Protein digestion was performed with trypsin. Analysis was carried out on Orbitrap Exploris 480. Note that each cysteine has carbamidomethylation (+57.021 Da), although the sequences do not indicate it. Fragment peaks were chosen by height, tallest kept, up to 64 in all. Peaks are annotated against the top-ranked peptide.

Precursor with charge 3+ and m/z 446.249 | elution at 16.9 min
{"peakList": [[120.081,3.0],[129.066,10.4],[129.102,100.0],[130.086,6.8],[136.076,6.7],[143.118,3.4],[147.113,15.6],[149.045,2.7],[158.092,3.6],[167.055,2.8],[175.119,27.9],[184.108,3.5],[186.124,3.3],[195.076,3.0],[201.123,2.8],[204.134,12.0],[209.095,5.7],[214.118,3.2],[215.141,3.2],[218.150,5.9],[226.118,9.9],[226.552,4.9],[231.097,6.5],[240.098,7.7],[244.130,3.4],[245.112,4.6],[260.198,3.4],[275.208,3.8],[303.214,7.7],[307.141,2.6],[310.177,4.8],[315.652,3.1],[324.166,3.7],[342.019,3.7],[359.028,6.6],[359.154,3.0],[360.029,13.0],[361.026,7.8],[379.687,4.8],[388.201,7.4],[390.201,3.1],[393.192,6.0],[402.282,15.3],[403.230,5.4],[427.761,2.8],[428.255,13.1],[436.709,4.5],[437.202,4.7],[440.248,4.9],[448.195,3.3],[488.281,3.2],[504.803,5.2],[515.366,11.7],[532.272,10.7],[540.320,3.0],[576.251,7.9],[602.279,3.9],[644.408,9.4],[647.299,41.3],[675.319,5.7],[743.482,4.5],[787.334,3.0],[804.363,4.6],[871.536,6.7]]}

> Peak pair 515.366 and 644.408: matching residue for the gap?
Gap: 129.042 | Match: glutamate (E) | Residue mass: 129.043

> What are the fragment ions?
y1-NH3 158.092, y1 175.119, b2-H2O 240.098, y2 303.214, y3 402.282, y7-NH3++ 427.761, p-H2O+++ 440.248, b4-H2O 448.195, y8++ 504.803, y4 515.366, y9++ 540.320, b5-H2O 576.251, y5 644.408, b6-H2O 675.319, y6 743.482, b7-H2O 804.363, y7 871.536

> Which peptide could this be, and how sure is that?
1. EQAHQVEIVKR 99%

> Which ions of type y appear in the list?
y1, y2, y3, y4, y5, y6, y7, y8 and y9.

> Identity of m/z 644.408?
The ion y5 accounts for m/z 644.408: the last 5 residues (EIVKR), charge 1+.

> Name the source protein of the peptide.
Inosine-5'-monophosphate dehydrogenase (guaB, H9UAF1), residues 96 to 106.

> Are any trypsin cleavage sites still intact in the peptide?
After K10; 1 in total.